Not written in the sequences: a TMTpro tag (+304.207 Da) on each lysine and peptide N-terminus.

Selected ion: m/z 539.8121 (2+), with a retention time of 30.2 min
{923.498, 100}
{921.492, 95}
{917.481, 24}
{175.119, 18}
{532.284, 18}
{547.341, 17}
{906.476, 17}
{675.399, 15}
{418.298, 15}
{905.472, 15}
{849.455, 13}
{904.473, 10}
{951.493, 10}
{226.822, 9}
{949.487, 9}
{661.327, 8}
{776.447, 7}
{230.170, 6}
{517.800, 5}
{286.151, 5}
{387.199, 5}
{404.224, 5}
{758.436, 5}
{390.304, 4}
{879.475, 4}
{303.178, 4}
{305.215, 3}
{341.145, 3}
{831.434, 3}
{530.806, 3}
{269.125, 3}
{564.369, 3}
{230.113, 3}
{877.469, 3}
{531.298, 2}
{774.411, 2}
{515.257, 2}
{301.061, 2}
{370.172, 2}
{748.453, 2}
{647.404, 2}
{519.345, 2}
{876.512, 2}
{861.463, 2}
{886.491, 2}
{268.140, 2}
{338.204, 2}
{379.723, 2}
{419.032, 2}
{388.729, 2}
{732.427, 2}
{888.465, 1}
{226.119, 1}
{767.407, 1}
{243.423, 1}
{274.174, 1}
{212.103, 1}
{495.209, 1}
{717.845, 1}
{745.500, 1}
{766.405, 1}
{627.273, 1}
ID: IEQASAR, probability 0.80; another sequence or form, probability 0.20
Precursor neutral mass: 1077.610 Da
Assignments:
y1+: 175.119
y4+: 404.224
y5+: 532.284
y6+: 661.327
b1+: 418.298
b2+: 547.341
b3+: 675.399
y4-NH3+: 387.199
y5-NH3+: 515.257
b6-H2O+: 886.491
a1+: 390.304
a2+: 519.345
a3+: 647.404
p-H2O++: 530.806
p-NH3++: 531.298
int(ASA-H2O): 212.103
int(ASA): 230.113
whole tag: 305.215

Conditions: The peptides result from digestion with trypsin. MS instrument: Orbitrap Fusion Lumos.